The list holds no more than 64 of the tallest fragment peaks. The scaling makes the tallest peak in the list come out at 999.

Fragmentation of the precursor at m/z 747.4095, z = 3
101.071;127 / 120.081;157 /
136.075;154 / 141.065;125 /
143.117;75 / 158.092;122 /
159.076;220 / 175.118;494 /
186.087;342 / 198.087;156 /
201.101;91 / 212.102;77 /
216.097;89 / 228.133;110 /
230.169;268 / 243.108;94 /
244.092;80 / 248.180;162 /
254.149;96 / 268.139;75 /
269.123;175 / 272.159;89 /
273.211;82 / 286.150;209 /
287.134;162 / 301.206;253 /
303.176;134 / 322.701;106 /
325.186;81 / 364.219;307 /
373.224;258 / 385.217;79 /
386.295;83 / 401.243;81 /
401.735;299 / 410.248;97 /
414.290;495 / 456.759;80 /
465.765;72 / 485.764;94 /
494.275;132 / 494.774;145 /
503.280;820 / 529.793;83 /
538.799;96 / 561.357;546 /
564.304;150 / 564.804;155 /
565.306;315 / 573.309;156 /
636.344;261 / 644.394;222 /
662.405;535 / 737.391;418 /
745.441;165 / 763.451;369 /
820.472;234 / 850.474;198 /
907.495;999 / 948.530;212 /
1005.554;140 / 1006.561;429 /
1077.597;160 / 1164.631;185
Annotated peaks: y1 at 175.118 | y2 at 303.176 | y4 at 565.306 | y5 at 636.344 | y6 at 737.391 | y7 at 850.474 | y8 at 907.495 | y9 at 1006.561 | y10 at 1077.597 | y11 at 1164.631 | b1 at 301.206 | b2 at 414.290 | b3 at 561.357 | b4 at 662.405 | b5 at 763.451 | b6 at 820.472 | b7 at 948.530 | b8 at 1005.554 | y1-NH3 at 158.092 | y2-NH3 at 286.150 | y3-NH3 at 385.217 | b4-H2O at 644.394 | b5-H2O at 745.441 | a1 at 273.211 | a2 at 386.295 | int TG-H2O at 141.065 | int TG at 159.076 | int GQ at 186.087 | int GAS-H2O at 198.087 | int GAS at 216.097 | int VQ at 228.133 | int GQG at 243.108 | int GLT-H2O at 254.149 | int TGQ-H2O at 269.123 | int GLT at 272.159 | int TGQ at 287.134 | imm Q at 101.071 | imm F at 120.081 | imm Y at 136.075 | intact tag at 230.169
Suggested sequence: (+229.16)-AIFTTGQGASAVGLTAYVQR
Estimated confidence: very high
Modifications: a TMT 6/10/11-plex tag on the N-terminus
Elemental formula: C97[13C]4H163N26[15N]O30
Precursor mass error: -4.3 ppm
Explained intensity: 72%
Source protein: DNA replication licensing factor MCM2 (Mcm2, P97310)
Location: 543-562
Observed mass: 2239.207 Da

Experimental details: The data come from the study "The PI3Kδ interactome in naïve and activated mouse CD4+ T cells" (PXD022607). Organism of origin: Mus musculus. Sample conditions: material: CD4+ T cell blasts; extract: streptavidin affinity purification; mixed: p110δ-AviTag vs control pull-down, unstimulated vs TCR-stimulated. Enzyme used for proteolysis: trypsin. Instrument: Q Exactive Plus (fragmentation by HCD).